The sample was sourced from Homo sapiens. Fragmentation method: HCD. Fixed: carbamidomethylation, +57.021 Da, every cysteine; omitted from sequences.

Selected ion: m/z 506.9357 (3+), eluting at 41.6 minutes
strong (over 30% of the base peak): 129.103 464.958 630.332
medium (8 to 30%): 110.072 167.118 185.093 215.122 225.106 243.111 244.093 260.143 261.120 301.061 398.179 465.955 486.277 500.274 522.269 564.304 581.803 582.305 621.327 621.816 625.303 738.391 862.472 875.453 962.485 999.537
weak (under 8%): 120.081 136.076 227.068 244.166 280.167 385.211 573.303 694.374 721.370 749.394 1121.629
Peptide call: KMPSLSHLNLHQN
Probability correct: 99%
PTMs: none | Error: +5.3 ppm | Intensity explained: 42% | Source protein: Transforming growth factor beta activator LRRC33 (NRROS, Q86YC3)
Assignments:
* 261.120 = y2
* 398.179 = y3
* 625.303 = y5
* 738.391 = y6
* 875.453 = y7
* 962.485 = y8
* 581.803 = y10++
* 630.332 = y11++
* 260.143 = b2
* 1121.629 = b10
* 243.111 = y2-H2O
* 244.093 = y2-NH3
* 721.370 = y6-NH3
* 621.816 = y11-NH3++
* 621.327 = b11-NH3++
* 385.211 = int PSLS
* 522.269 = int PSLSH
* 110.072 = imm(H)
* 582.305 = y10++ iso1